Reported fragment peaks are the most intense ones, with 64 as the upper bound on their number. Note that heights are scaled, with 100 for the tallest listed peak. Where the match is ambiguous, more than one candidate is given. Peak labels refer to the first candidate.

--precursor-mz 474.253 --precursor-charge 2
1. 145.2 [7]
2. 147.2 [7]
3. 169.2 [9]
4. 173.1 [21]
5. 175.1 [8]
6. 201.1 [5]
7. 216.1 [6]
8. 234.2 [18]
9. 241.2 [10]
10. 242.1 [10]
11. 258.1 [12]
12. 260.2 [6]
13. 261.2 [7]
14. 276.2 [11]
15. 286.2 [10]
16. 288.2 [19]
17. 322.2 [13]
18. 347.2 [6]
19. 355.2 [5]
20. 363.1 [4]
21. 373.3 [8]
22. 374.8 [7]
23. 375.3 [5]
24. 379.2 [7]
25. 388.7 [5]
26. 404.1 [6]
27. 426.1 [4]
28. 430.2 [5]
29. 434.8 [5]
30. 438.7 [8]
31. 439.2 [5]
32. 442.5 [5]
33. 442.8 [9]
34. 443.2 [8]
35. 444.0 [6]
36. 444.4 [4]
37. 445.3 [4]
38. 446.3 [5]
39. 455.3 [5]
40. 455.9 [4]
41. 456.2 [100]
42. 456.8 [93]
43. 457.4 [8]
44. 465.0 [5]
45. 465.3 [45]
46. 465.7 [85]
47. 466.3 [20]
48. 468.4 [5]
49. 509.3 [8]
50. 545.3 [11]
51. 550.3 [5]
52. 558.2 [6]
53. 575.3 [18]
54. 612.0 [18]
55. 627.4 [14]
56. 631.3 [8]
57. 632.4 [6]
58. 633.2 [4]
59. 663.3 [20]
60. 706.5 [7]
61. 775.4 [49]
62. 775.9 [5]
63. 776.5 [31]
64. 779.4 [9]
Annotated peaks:
465.7 → p-H2O++
775.4 → y7
173.1 → b2
288.2 → y5++
575.3 → y5
258.1 → y2-H2O
276.2 → y2
242.1 → b3-H2O
438.7 → y8++
373.3 → b4
147.2 → y1
145.2 → a2
347.2 → y3
260.2 → b3
446.3 → y4
355.2 → b4-H2O
Best hit: ATSIEVAEK - confident
Matched intensity: 31%
Cleavages seen: 8 of 8
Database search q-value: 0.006
Source protein: IPT/TIG domain-containing protein (AB1Y20_017818, A0AB34JN64)
Organism: Prymnesium parvum
Measured neutral mass: 946.491 Da
Order taken from the database: none

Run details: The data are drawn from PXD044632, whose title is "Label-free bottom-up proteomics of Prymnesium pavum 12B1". The sample was sourced from Prymnesium parvum. Sample conditions: strain: 12B1; material: lyophilized cell pellet; extract: tryptic peptides (urea/SDS lysate). Protease used: trypsin. MS2 spectra: CID, acquired on Orbitrap Fusion. The fragment scans are low resolution (about ±0.5 m/z).